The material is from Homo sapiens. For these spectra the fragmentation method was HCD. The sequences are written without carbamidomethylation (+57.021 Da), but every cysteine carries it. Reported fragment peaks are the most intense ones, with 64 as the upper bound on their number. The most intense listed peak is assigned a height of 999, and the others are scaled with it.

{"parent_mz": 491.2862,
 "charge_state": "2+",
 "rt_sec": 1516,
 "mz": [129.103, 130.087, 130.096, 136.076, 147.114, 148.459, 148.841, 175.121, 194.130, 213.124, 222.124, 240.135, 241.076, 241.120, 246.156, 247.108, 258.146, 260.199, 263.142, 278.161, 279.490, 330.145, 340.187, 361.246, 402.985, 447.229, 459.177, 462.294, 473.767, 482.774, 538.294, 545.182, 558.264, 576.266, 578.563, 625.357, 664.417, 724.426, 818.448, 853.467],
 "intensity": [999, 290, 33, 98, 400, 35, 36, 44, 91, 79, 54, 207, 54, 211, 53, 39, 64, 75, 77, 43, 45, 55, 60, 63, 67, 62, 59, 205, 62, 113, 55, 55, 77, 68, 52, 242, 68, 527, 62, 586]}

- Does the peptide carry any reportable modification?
  Modifications to report: none.

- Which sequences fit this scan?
  KEVYTTLK, 99%

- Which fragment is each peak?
  y1: 147.11
y2: 260.20
y3: 361.25
y4: 462.29
y5: 625.36
y6: 724.43
y7: 853.47
b2: 258.15
y1-18: 129.10
y1-17: 130.09
b2-18: 240.14
b2-17: 241.12
b3-17: 340.19
p-17^2: 482.77
internal VY: 263.14
imm Y: 136.08

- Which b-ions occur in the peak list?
  b2.

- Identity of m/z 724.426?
  m/z 724.426, ion y6, the last 6 residues (VYTTLK), charge 1+.

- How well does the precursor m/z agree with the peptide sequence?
  theoretical_mz=491.2844; error=+3.7 ppm.